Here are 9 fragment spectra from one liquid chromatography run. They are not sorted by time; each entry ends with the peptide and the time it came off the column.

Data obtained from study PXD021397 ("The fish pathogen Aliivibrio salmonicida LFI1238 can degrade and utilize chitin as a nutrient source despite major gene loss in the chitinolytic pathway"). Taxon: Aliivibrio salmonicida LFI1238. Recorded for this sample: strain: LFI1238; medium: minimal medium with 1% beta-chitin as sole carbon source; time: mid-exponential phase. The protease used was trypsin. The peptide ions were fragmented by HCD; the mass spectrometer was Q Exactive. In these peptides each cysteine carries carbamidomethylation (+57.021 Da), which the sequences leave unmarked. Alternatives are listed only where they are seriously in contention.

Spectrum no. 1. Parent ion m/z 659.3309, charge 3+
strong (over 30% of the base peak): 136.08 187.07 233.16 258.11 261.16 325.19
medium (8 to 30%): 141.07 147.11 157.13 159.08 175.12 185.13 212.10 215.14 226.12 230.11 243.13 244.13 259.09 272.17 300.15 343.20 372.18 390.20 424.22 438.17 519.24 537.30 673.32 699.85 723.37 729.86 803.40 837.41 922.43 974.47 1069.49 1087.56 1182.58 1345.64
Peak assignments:
m/z 147.11: y_1
m/z 261.16: y_2
m/z 424.22: y_3
m/z 537.30: y_4
m/z 723.37: y_6
m/z 837.41: y_7
m/z 974.47: y_8
m/z 1087.56: y_9
m/z 1345.64: y_11
m/z 673.32: y_11²⁺
m/z 729.86: y_12²⁺
m/z 803.40: y_13²⁺
m/z 187.07: b_2
m/z 258.11: b_3
m/z 244.13: y_2-NH3
m/z 159.08: a_2
m/z 230.11: a_3
m/z 157.13: AI-CO internal
m/z 185.13: AI internal
m/z 215.14: IE-CO internal
m/z 243.13: IE internal
m/z 259.09: EE internal
m/z 300.15: DAI internal
m/z 372.18: IEE internal
m/z 390.20: FIE internal
m/z 438.17: HNAD internal
m/z 519.24: FIEE internal
m/z 136.08: immonium Y
Rank 1: ADAIFIEELHNADLYNK (99%)
Eluted at 41.4 min

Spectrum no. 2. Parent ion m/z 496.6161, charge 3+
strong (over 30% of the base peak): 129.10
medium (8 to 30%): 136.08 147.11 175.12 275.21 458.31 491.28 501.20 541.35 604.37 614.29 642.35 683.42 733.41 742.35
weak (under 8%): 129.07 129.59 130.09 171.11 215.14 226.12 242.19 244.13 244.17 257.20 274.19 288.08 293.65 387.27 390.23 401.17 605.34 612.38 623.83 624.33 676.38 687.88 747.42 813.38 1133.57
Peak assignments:
m/z 147.11: y_1
m/z 275.21: y_2
m/z 390.23: y_3
m/z 491.28: y_4
m/z 604.37: y_5
m/z 733.41: y_6
m/z 1133.57: y_10
m/z 623.83: y_11²⁺
m/z 687.88: y_12²⁺
m/z 242.19: b_2
m/z 642.35: b_6
m/z 129.10: y_1-H2O
m/z 130.09: y_1-NH3
m/z 257.20: y_2-H2O
m/z 129.59: y_2-NH3²⁺
m/z 624.33: b_6-H2O
m/z 288.08: GDD internal
m/z 401.17: LGDD internal
Rank 1: IKLGDDLELTDKK (99%)
Eluted at 21.9 min

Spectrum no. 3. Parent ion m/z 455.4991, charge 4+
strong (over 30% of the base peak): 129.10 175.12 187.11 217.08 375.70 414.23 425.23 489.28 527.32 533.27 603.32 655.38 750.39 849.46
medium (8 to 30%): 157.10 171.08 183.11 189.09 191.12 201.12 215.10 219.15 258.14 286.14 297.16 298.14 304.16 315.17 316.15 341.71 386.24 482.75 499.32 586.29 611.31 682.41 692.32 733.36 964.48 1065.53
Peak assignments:
m/z 175.12: y_1
m/z 304.16: y_2
m/z 489.28: y_4
m/z 603.32: y_5
m/z 750.39: y_6
m/z 375.70: y_6²⁺
m/z 849.46: y_7
m/z 425.23: y_7²⁺
m/z 964.48: y_8
m/z 482.75: y_8²⁺
m/z 1065.53: y_9
m/z 533.27: y_9²⁺
m/z 611.31: y_11²⁺
m/z 315.17: b_3
m/z 414.23: b_4
m/z 527.32: b_5
m/z 655.38: b_7
m/z 586.29: y_5-NH3
m/z 733.36: y_6-NH3
m/z 183.11: b_2-NH3
m/z 297.16: b_3-H2O
m/z 298.14: b_3-NH3
m/z 386.24: a_4
m/z 499.32: a_5
m/z 129.10: GV-CO internal
m/z 157.10: GV internal
m/z 187.11: DV-CO internal
m/z 189.09: TD-CO internal
m/z 201.12: VT internal
m/z 215.10: DV internal
m/z 217.08: TD internal
m/z 258.14: KE internal
m/z 286.14: ADV internal
m/z 316.15: VTD internal
Rank 1: KADVLAGVTDVFNGKER (99%)
Eluted at 29.5 min

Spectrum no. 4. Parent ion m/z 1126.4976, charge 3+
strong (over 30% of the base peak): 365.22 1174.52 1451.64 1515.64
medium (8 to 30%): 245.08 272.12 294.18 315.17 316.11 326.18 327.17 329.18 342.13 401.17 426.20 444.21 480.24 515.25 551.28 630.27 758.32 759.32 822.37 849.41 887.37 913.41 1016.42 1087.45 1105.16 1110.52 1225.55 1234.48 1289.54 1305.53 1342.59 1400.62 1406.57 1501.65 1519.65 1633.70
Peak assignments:
m/z 294.18: y_2
m/z 365.22: y_3
m/z 480.24: y_4
m/z 551.28: y_5
m/z 913.41: y_9
m/z 1174.52: y_12
m/z 1289.54: y_13
m/z 1515.64: y_15
m/z 758.32: y_15²⁺
m/z 822.37: y_16²⁺
m/z 315.17: b_3
m/z 444.21: b_4
m/z 515.25: b_5
m/z 630.27: b_6
m/z 759.32: b_7
m/z 887.37: b_8
m/z 1016.42: b_9
m/z 1087.45: b_10
m/z 1234.48: b_11
m/z 1305.53: b_12
m/z 1406.57: b_13
m/z 1519.65: b_14
m/z 1633.70: b_15
m/z 849.41: y_9-CH4SO
m/z 1110.52: y_12-CH4SO
m/z 1225.55: y_13-CH4SO
m/z 1451.64: y_15-CH4SO
m/z 426.20: b_4-H2O
m/z 1501.65: b_14-H2O
m/z 1105.16: p-CH4SO³⁺
m/z 245.08: DE internal
m/z 316.11: DEA internal
m/z 329.18: TLN internal
m/z 342.13: PED internal
Rank 1: AKDEADEQEAM[+15.9949]ATLNTKPEDGGFGSAM[+15.9949]ADAFK (99%)
Eluted at 27.2 min

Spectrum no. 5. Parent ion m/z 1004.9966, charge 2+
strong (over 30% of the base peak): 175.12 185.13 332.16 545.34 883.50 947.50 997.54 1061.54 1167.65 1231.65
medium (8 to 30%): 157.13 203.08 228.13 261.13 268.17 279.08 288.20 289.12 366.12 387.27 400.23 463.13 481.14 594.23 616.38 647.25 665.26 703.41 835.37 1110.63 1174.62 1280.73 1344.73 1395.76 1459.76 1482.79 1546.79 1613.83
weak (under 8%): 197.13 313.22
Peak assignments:
m/z 175.12: y_1
m/z 288.20: y_2
m/z 387.27: y_3
m/z 545.34: y_5
m/z 616.38: y_6
m/z 703.41: y_7
m/z 947.50: y_9
m/z 1061.54: y_10
m/z 1174.62: y_11
m/z 1231.65: y_12
m/z 1344.73: y_13
m/z 1459.76: y_14
m/z 1546.79: y_15
m/z 185.13: b_2
m/z 332.16: b_3
m/z 665.26: b_6
m/z 835.37: b_8
m/z 883.50: y_9-CH4SO
m/z 997.54: y_10-CH4SO
m/z 1110.63: y_11-CH4SO
m/z 1167.65: y_12-CH4SO
m/z 1280.73: y_13-CH4SO
m/z 1395.76: y_14-CH4SO
m/z 1482.79: y_15-CH4SO
m/z 1613.83: y_16-CH4SO
m/z 268.17: b_3-CH4SO
m/z 647.25: b_6-H2O
m/z 157.13: a_2
m/z 228.13: LN internal
m/z 261.13: IM[+15.9949] internal
m/z 279.08: M[+15.9949]M internal
m/z 366.12: M[+15.9949]MS internal
m/z 481.14: M[+15.9949]MSD internal
Rank 1: AIM[+15.9949]MSDLGLNPM[+15.9949]SAGTVIR (95%)
Eluted at 43.2 min

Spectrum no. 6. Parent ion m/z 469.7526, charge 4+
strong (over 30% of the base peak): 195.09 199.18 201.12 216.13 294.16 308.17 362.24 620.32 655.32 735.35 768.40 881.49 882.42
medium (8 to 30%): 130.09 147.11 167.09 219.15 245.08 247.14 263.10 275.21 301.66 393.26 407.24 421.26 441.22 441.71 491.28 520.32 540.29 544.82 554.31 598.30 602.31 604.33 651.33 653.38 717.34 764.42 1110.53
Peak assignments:
m/z 147.11: y_1
m/z 275.21: y_2
m/z 362.24: y_3
m/z 491.28: y_4
m/z 620.32: y_5
m/z 735.35: y_6
m/z 882.42: y_7
m/z 441.71: y_7²⁺
m/z 1110.53: y_9
m/z 421.26: b_4
m/z 520.32: b_5
m/z 881.49: b_8
m/z 130.09: y_1-NH3
m/z 602.31: y_5-H2O
m/z 301.66: y_5-H2O²⁺
m/z 717.34: y_6-H2O
m/z 199.18: a_2
m/z 393.26: a_4
m/z 167.09: GH-CO internal
m/z 195.09: GH internal
m/z 216.13: SK internal
m/z 219.15: VF-CO internal
m/z 245.08: DE internal
m/z 247.14: VF internal
m/z 263.10: FD internal
m/z 294.16: GHV internal
m/z 308.17: IGH internal
m/z 407.24: IGHV internal
m/z 441.22: GHVF internal
Rank 1: IIGHVFVDIFDEESKK (99%)
Eluted at 37.6 min

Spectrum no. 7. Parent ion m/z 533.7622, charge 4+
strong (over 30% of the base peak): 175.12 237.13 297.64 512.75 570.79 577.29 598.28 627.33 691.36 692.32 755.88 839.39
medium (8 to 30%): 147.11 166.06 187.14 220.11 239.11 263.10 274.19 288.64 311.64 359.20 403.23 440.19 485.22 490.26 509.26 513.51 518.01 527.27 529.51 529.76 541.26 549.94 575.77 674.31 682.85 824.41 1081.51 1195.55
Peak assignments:
m/z 175.12: y_1
m/z 527.27: y_8²⁺
m/z 570.79: y_9²⁺
m/z 627.33: y_10²⁺
m/z 691.36: y_11²⁺
m/z 755.88: y_12²⁺
m/z 824.41: y_13²⁺
m/z 549.94: y_13³⁺
m/z 239.11: b_2
m/z 485.22: b_4
m/z 311.64: b_5²⁺
m/z 440.19: b_7²⁺
m/z 682.85: y_11-NH3²⁺
m/z 529.51: p-NH3⁴⁺
m/z 529.76: p-NH3⁴⁺ M+1
Rank 1: HTM[+15.9949]VHEQISSFFHGFRR (99%)
Eluted at 23.1 min

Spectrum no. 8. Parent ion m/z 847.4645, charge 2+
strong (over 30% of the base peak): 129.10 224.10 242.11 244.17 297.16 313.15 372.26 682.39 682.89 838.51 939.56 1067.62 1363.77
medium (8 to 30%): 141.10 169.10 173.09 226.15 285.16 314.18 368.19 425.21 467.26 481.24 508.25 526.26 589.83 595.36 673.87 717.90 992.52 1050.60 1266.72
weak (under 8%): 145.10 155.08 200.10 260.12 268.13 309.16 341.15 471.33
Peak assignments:
m/z 244.17: y_2
m/z 372.26: y_3
m/z 471.33: y_4
m/z 838.51: y_8
m/z 939.56: y_9
m/z 1067.62: y_10
m/z 1266.72: y_12
m/z 1363.77: y_13
m/z 682.39: y_13²⁺
m/z 717.90: y_14²⁺
m/z 173.09: b_2
m/z 260.12: b_3
m/z 129.10: y_1-H2O
m/z 226.15: y_2-H2O
m/z 1050.60: y_10-NH3
m/z 589.83: y_11-NH3²⁺
m/z 673.87: y_13-NH3²⁺
m/z 155.08: b_2-H2O
m/z 242.11: b_3-H2O
m/z 313.15: b_4-H2O
m/z 481.24: b_6-H2O
m/z 145.10: a_2
m/z 141.10: AP-CO internal
m/z 169.10: AP internal
m/z 200.10: AQ internal
m/z 297.16: PAQ internal
m/z 368.19: APAQ internal
m/z 425.21: PAQQ internal
m/z 467.26: PAAQV internal
m/z 526.26: PAQQT internal
m/z 595.36: PAAQVK internal
m/z 682.89: y_13²⁺ M+1
Rank 1: ATSAPAQQTPAAQVKPK (99%)
Eluted at 12.8 min

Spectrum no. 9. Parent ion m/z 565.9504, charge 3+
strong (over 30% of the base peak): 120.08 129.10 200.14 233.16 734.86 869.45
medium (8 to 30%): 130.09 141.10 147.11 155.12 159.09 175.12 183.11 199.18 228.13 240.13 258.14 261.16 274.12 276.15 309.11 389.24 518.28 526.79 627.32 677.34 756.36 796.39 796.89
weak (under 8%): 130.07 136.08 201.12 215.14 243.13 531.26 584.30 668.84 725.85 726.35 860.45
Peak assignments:
m/z 147.11: y_1
m/z 276.15: y_2
m/z 389.24: y_3
m/z 518.28: y_4
m/z 526.79: y_8²⁺
m/z 584.30: y_9²⁺
m/z 677.34: y_10²⁺
m/z 734.86: y_11²⁺
m/z 228.13: b_2
m/z 129.10: y_1-H2O
m/z 130.09: y_1-NH3
m/z 258.14: y_2-H2O
m/z 725.85: y_11-H2O²⁺
m/z 726.35: y_11-NH3²⁺
m/z 200.14: a_2
m/z 215.14: EL-CO internal
m/z 243.13: EL internal
m/z 136.08: immonium Y
m/z 159.09: immonium W
Rank 1: NIDWDSRYKELEK (99%)
Eluted at 22.9 min